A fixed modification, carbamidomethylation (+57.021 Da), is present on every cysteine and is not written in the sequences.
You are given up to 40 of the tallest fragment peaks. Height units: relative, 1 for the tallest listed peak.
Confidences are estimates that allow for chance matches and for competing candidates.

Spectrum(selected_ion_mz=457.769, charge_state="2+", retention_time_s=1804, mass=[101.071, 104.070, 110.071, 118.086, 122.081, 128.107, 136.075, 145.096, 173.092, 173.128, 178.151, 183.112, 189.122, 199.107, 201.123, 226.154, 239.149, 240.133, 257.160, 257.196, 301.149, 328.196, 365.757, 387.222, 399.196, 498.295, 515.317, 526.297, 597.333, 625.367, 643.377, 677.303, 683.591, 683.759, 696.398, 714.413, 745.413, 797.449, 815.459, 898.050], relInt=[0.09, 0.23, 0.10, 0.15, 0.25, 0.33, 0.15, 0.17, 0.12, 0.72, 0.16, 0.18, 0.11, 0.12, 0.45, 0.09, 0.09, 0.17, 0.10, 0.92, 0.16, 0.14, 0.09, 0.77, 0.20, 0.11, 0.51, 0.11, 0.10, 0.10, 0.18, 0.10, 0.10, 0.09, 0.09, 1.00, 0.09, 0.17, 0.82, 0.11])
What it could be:
  VTAQKPTAV [0.99]
Modified residues: none
Calculated monoisotopic mass: 913.5233 Da
Intensity explained: 65%
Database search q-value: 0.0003
Precursor neutral mass: 913.523 Da
Residues whose order the peaks leave open: none
Identified fragments:
  118.086 y1
  189.122 y2
  387.222 y4
  515.317 y5
  643.377 y6
  714.413 y7
  815.459 y8
  201.123 b2
  625.367 b6
  797.449 b8
  498.295 y5-NH3
  696.398 y7-H2O
  183.112 b2-H2O
  173.128 a2
  145.096 internal-TA-CO
  173.092 internal-TA
  199.107 internal-PT
  226.154 internal-KP
  257.160 internal-QK
  301.149 internal-TAQ
  328.196 internal-AQK
  101.071 immonium Q

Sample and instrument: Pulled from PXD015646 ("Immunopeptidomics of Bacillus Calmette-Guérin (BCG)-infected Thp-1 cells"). Conditions of this sample: organism: Homo sapiens infected with Mycobacterium bovis BCG; strain: THP-1; material: macrophage-like cells (PMA-differentiated); treatment: infection with BCG-GFP; extract: HLA class I-bound peptides (W6/32 immunoprecipitation); fraction: pooled odd HPLC fractions. No protease step here; the peptides were measured undigested. Which instrument? Orbitrap Fusion Lumos.